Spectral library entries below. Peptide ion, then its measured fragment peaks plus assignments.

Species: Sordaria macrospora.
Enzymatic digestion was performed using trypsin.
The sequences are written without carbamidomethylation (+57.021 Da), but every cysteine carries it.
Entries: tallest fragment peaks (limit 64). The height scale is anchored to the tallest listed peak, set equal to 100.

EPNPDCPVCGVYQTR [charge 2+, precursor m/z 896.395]
-----
133.043; 1 <C(cam) immonium>
169.134; 1
175.119; 4 <y1>
181.097; 2
191.081; 2
195.077; 1
199.108; 2 <a2>
209.092; 2 <b2-H2O>
212.103; 5 <int PN>
213.087; 4 <int PD>
227.103; 2 <b2>
230.114; 3 <int QT>
276.167; 5 <y2>
282.108; 1
293.078; 1
306.109; 1
309.120; 1
310.104; 2
323.135; 22 <b3-H2O>
327.131; 8 <int NPD>
341.145; 2 <b3>
344.156; 4
345.122; 4
357.159; 4 <int CPV>
373.118; 13 <int PDC>
392.192; 1
396.153; 1
404.225; 6 <y3>
413.193; 2
420.188; 1 <b4-H2O>
487.160; 2 <int NPDC>
513.248; 1 <int PVCGV>
517.194; 1
518.188; 7
534.232; 1
535.216; 14 <b5-H2O>
540.269; 2 <y9++>
552.241; 12
553.229; 1 <b5>
567.289; 18 <y4>
569.238; 3 <int PDCPV>
604.238; 3
620.285; 4 <y10++>
666.357; 3 <y5>
678.224; 2
695.248; 5 <b6-H2O>
701.279; 1
713.255; 1 <b6>
723.380; 19 <y6>
726.324; 9 <y12++>
866.387; 2 <y7-NH3>
883.410; 39 <y7>
885.353; 1
891.361; 2 <b8-H2O>
982.479; 9 <y8>
1062.506; 2 <y9-NH3>
1079.531; 100 <y9>
1222.526; 1 <y10-NH3>
1239.561; 30 <y10>
1354.589; 9 <y11>
1364.555; 1
1451.642; 25 <y12>
1452.621; 2
1565.683; 5 <y13>
-----
Match confidence: very strong

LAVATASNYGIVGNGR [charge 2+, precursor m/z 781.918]
-----
129.102; 2
136.076; 6 <Y immonium>
143.118; 4 <int AV-CO>
157.134; 11 <a2>
171.113; 9 <int AV>
173.092; 5 <int AT>
175.119; 5 <y1>
185.128; 48 <b2>
226.119; 5 <int ATA-H2O>
228.135; 6
232.140; 6 <y2>
239.175; 11
242.149; 4 <int AVA>
244.129; 2 <int ATA>
254.150; 5 <int VAT-H2O>
256.166; 6
268.166; 3
272.161; 4 <int VAT>
284.197; 33 <b3>
286.175; 2
315.165; 2
325.187; 7
327.239; 5 <a4>
339.204; 6
343.196; 3 <int AVAT>
346.182; 5 <y3>
355.233; 10 <b4>
357.210; 7
396.222; 4
403.204; 35 <y4>
410.239; 5
414.236; 2
428.245; 2
438.269; 10 <b5-H2O>
456.283; 2 <b5>
502.272; 29 <y5>
509.309; 6 <b6-H2O>
527.318; 2 <b6>
611.282; 2
615.363; 8
672.380; 46 <y7>
776.393; 2
807.401; 28
835.439; 28 <y8>
860.418; 2
891.445; 2
922.425; 8
932.453; 2 <y9-NH3>
949.483; 29 <y9>
1018.498; 3 <y10-H2O>
1019.476; 5
1036.516; 100 <y10>
1085.481; 6
1089.527; 8
1107.554; 64 <y11>
1108.573; 3
1172.515; 13
1190.580; 5 <y12-H2O>
1208.600; 81 <y12>
1261.623; 14 <y13-H2O>
1279.641; 52 <y13>
1335.580; 5
1378.703; 5 <y14>
1449.774; 2
-----
Match confidence: very strong

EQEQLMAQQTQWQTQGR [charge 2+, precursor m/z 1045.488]
-----
153.102; 2
169.133; 3
175.119; 7 <y1>
232.140; 5 <y2>
240.097; 7 <b2-H2O>
255.146; 2
258.108; 6 <b2>
272.171; 100
286.139; 2
292.165; 4
369.137; 5 <b3-H2O>
386.167; 3 <int QEQ>
415.163; 5
421.206; 3
457.192; 2
461.247; 7 <y4>
486.250; 2
497.197; 6 <b4-H2O>
589.303; 5 <y5>
598.294; 34
610.281; 7 <b5-H2O>
621.326; 4
628.288; 3 <b5>
678.342; 2
713.322; 2
717.354; 3
775.383; 8 <y6>
791.429; 7
848.445; 2
881.422; 6
903.437; 4 <y7>
913.444; 5
938.938; 3
1004.482; 9 <y8>
1014.958; 2
1036.980; 4 <parent-NH3++>
1132.547; 7 <y9>
1178.573; 5
1186.531; 2
1199.514; 2
1243.557; 7
1260.606; 10 <y10>
1291.641; 3
1300.574; 16
1308.608; 6
1331.641; 15 <y11>
1378.678; 3
1413.677; 4
1446.656; 2
1462.686; 13 <y12>
1470.679; 11
1471.660; 2
1475.691; 4
1493.711; 21
1494.682; 3
1575.750; 3 <y13>
1576.771; 6
1583.751; 3
1670.775; 3
1704.804; 3
1799.812; 3
1801.816; 3
1819.831; 30
1820.765; 7
-----
Match confidence: very strong

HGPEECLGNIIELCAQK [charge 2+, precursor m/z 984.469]
-----
147.113; 18 <y1>
167.093; 9 <a2>
195.088; 56 <b2>
240.133; 9
243.134; 8 <int IE>
257.161; 16 <y2-H2O>
258.145; 25 <y2-NH3>
274.123; 8 <int CL>
275.171; 22 <y2>
284.124; 7 <int GPE>
346.208; 45 <y3>
356.144; 8 <int PEE>
360.132; 12 <int CAQ>
385.153; 7
399.198; 7
403.169; 7 <b4-H2O>
421.183; 18 <b4>
489.214; 8 <y4-NH3>
506.239; 81 <y4>
550.224; 27 <b5>
554.248; 31 <b10++>
602.279; 7 <b11-NH3++>
610.790; 17 <b11++>
619.324; 69 <y5>
675.313; 16 <b12++>
686.281; 7 <int PEECLG>
710.256; 16 <b6>
730.355; 7 <y6-H2O>
748.365; 69 <y6>
795.341; 12 <a7>
823.342; 39 <b7>
861.450; 55 <y7>
880.362; 11 <b8>
887.429; 26 <y15++>
915.940; 24 <y16++>
938.969; 8
953.403; 7
974.535; 20 <y8>
994.405; 52 <b9>
1079.490; 21 <a10>
1088.569; 18 <y9>
1107.494; 96 <b10>
1145.599; 70 <y10>
1192.583; 9 <a11>
1220.572; 83 <b11>
1258.683; 38 <y11>
1321.619; 7 <a12>
1331.599; 13 <b12-H2O>
1349.613; 100 <b12>
1418.715; 40 <y12>
1434.684; 12
1462.699; 88 <b13>
1463.675; 9
1547.761; 26 <y13>
1594.721; 7
1622.722; 33 <b14>
1665.761; 9 <a15>
1676.771; 10
1693.770; 42 <b15>
1773.849; 56 <y15>
1774.758; 9
1821.817; 21 <b16>
1830.869; 29 <y16>
1949.914; 83
-----
Match confidence: very strong

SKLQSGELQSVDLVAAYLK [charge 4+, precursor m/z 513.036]
-----
147.113; 13 <y1>
159.113; 16 <int SV-CO>
171.113; 4 <int VA>
185.164; 3
187.071; 3 <int GE>
187.108; 9 <int SV>
198.087; 5 <int QS-H2O>
201.123; 8 <int DL-CO>
207.113; 4 <int AY-CO>
216.097; 3 <int QS>
216.134; 14 <b2>
229.117; 4 <int DL>
235.108; 8 <int AY>
242.150; 16 <int LQ>
242.186; 3 <y2-H2O>
249.159; 4
260.197; 22 <y2>
261.123; 3
274.103; 6 <int SGE>
279.169; 5
301.838; 2
302.135; 13 <int SVD>
306.144; 25 <int AAY>
311.207; 4 <b3-H2O>
313.154; 4
327.166; 3
348.191; 4 <int AYL>
399.227; 2 <int DLVA>
412.184; 3
413.168; 4
419.228; 7 <int AAYL>
423.260; 23 <y3>
429.196; 4
440.249; 4 <b4-NH3>
457.278; 8 <b4>
470.260; 4
494.297; 30 <y4>
515.247; 6
543.278; 2
544.299; 3
565.334; 100 <y5>
628.324; 5
657.353; 2
659.357; 8
664.402; 32 <y6>
695.344; 4
712.363; 2 <b7-H2O>
713.347; 10 <b7-NH3>
730.372; 33 <b7>
777.492; 9 <y7>
825.430; 6
843.457; 23 <b8>
892.514; 27 <y8>
954.495; 3 <b9-NH3>
971.524; 7 <b9>
972.515; 5
991.589; 2 <y9>
1040.537; 11 <b10-H2O>
1058.528; 4
1058.551; 8 <b10>
1079.616; 2
1188.663; 3 <y11-H2O>
1272.646; 22 <b12>
1274.639; 2
-----
Match confidence: very strong